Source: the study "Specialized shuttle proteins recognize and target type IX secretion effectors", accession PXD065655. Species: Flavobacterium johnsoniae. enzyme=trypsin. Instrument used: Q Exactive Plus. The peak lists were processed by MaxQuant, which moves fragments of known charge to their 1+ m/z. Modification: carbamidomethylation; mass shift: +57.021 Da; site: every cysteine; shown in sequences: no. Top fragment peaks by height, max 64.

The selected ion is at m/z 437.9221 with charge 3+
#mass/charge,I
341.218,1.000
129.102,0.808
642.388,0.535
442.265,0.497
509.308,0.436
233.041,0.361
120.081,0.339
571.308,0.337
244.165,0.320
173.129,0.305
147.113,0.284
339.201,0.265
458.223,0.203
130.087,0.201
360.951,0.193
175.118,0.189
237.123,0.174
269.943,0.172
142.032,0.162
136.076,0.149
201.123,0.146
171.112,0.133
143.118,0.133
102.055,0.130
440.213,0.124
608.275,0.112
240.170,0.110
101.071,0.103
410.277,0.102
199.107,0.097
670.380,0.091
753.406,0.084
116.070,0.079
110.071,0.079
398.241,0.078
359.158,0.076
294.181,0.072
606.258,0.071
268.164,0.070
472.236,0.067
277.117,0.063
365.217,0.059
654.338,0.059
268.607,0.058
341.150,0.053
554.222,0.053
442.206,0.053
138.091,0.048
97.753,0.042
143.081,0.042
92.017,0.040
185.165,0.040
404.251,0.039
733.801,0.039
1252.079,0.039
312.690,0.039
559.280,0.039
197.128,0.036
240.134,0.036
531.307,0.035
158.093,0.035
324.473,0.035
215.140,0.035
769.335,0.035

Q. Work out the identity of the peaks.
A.
129.102	y1-H2O+
130.087	y1-NH3+
147.113	y1+
171.112	y3++
244.165	y2+
312.690	y6-H2O++
341.150	b3-H2O+
341.218	y3+
359.158	b3+
440.213	b4-H2O+
442.265	y4+
458.223	b4+
571.308	b5+
642.388	y6+
670.380	b6+
753.406	b7-H2O+

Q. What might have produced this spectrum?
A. DDKVLVTVTPPK
Reliability: 99%
Runners-up: none found

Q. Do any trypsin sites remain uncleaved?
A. The count is 1, after K3.

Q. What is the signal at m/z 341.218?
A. m/z 341.218 represents y3+, namely the last 3 residues (PPK), charge 1+.

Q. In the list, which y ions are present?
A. y1, y2, y3, y4 and y6.

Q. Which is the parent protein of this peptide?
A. Peptidase M61 (BKM63_12700, A0A1J7CIJ7), residues 41 to 52; number of other genes with the same peptide: 1.